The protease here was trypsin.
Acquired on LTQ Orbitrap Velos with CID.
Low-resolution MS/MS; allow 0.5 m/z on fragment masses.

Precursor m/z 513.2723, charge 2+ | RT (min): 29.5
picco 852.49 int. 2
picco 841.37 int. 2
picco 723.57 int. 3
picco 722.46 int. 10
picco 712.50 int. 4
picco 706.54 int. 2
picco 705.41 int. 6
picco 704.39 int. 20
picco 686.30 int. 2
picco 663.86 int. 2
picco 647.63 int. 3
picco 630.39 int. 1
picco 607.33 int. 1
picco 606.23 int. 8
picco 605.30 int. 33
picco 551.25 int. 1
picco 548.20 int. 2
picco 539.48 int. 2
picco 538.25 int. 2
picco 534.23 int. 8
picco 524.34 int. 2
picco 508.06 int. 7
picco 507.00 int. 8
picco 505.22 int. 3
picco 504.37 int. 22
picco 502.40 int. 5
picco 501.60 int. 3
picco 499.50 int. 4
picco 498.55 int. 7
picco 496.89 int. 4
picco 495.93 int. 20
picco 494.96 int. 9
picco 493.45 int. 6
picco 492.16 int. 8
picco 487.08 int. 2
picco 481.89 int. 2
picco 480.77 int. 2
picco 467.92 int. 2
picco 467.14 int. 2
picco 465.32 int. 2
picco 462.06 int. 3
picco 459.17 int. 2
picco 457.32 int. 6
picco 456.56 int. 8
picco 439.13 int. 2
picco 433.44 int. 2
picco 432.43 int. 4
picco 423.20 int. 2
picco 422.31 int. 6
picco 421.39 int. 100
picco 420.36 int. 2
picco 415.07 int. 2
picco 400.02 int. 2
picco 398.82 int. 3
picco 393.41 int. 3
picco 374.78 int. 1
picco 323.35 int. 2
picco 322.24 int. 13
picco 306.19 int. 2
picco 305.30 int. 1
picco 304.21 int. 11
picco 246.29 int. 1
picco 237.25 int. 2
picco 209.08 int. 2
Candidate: LAHVATEER (99%)
Modifications: none | Monoisotopic mass: 1024.5302 Da | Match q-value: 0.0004 | Order taken from the database: L1-H3, T6-E7, E8-R9
Peaks accounted for: 304.21 is y2 or b3-H2O; 322.24 is b3; 421.39 is y7^2+ or b4; 504.37 is p-H2O^2+; 534.23 is y4; 605.30 is y5; 606.23 is y5 M+1; 686.30 is y6-H2O; 704.39 is y6; 705.41 is y6 M+1; 722.46 is b7; 723.57 is b7 M+1